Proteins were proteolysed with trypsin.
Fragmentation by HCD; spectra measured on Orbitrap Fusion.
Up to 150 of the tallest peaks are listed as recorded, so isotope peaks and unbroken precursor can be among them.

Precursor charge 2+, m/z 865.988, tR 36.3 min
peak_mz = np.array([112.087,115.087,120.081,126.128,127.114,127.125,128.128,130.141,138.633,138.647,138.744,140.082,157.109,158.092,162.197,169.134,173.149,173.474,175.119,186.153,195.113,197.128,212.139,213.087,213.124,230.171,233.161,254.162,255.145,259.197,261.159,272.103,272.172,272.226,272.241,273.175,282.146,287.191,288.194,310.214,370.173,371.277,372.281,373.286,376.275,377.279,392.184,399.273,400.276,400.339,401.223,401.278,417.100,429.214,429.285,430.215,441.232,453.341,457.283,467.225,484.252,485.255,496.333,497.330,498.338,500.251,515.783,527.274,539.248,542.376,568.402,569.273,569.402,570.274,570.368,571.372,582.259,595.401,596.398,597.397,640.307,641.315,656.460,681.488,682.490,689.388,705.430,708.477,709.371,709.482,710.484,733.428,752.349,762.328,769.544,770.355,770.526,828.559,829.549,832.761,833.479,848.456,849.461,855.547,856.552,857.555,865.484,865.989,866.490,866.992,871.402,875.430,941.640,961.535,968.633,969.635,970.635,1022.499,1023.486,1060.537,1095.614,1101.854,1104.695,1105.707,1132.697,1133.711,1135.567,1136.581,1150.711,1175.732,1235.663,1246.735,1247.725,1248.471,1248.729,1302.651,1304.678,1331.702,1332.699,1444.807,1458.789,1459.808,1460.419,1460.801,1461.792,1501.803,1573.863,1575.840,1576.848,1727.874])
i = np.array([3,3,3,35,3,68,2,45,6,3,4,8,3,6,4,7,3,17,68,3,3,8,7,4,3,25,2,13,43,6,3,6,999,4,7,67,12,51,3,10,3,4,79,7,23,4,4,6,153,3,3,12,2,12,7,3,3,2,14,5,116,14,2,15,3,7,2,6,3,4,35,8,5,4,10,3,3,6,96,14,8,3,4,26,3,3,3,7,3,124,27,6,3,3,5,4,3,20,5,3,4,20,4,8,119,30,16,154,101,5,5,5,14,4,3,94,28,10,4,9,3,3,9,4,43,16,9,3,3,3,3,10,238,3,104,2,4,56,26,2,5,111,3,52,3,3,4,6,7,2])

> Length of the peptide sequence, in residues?
A total of 13 residues.

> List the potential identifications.
[TMT6plex]-GLPVLFLYDPDPR, probability 0.99

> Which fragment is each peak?
272.172 y2 | 1247.725 b9 | 865.989 parent^2 | 400.276 b2 | 709.482 b5 | 856.552 b6 | 484.252 y4 | 1459.808 b11 | 1248.729 b9 iso1 | 866.490 parent^2 iso1 | 596.398 b4 | 969.635 b7 | 372.281 a2 | 175.119 y1 | 127.125 reporter | 273.175 y2 iso1 | 1331.702 y11 | 1460.801 b11 iso1 | 287.191 b1 | 130.141 reporter | 255.145 y2-17 | 1132.697 b8 | 126.128 reporter | 568.402 a4 | 857.555 b6 iso1 | 970.635 b7 iso1 | 710.484 b5 iso1 | 681.488 a5 | 1332.699 y11 iso1 | 230.171 whole tag | 828.559 a6 | 497.330 b3 | 597.397 b4 iso1 | 941.640 a7 | 485.255 y4 iso1 | 457.283 internal PVLF | 254.162 y2-18 | 429.214 y7-18^2 | 401.278 b2 iso1 | 1022.499 y8 | 310.214 internal LPV | 570.368 internal PVLFL | 197.128 internal PV | 373.286 a2 iso1 | 169.134 internal PV-28 | 259.197 a1 | 158.092 y1-17 | 733.428 internal PVLFLY | 569.402 a4 iso1 | 467.225 y4-17 | 866.992 parent^2 iso2 | 875.430 y7 | 213.087 internal DP | 392.184 internal LYD | 120.081 F immonium | 539.248 internal FLYD | 112.087 R-17 immonium | 571.372 internal PVLFL iso1 | 370.173 y3-17 | 498.338 b3 iso1 | 261.159 internal LF | 682.490 a5 iso1 | 157.109 y1-18 | 288.194 b1 iso1 | 128.128 reporter

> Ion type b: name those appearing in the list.
b1, b2, b3, b4, b5, b6, b7, b8, b9 and b11.

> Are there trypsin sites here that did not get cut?
None present.